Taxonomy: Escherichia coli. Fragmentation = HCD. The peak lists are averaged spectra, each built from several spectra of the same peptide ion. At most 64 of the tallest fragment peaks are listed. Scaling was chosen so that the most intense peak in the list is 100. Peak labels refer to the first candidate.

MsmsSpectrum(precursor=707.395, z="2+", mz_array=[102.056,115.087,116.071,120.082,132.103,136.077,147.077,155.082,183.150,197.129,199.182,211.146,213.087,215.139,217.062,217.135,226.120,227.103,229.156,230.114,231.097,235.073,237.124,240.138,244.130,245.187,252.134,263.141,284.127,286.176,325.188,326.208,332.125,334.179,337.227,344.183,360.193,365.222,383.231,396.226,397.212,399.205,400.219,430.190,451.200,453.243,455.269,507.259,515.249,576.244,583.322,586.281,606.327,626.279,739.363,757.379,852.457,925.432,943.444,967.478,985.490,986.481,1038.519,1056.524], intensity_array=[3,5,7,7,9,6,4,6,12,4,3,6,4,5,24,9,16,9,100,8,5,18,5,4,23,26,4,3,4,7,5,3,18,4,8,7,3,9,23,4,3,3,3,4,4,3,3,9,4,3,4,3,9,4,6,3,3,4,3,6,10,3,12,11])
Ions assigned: 132.103 (y1); 245.187 (y2); 230.114 (b3); 400.219 (b5); 515.249 (b6); 757.379 (b8); 985.490 (b10); 1056.524 (b11); 626.279 (b7-H2O); 739.363 (b8-H2O); 852.457 (b9-H2O); 967.478 (b10-H2O); 1038.519 (b11-H2O); 102.056 (immonium E); 986.481 (b10 iso1)
Top candidate: AGTGIDELLDAILL
Match probability: 0.99
Could also be: -
Mods: none | Formula: C63H108N14O22 | Calculated monoisotopic mass: 1412.7763 Da | Intensity explained: 20% | Backbone bonds with an ion: 8 of 13 | Residues the ladder does not order: A1-T3, G4-I5, E7-L8, L9-D10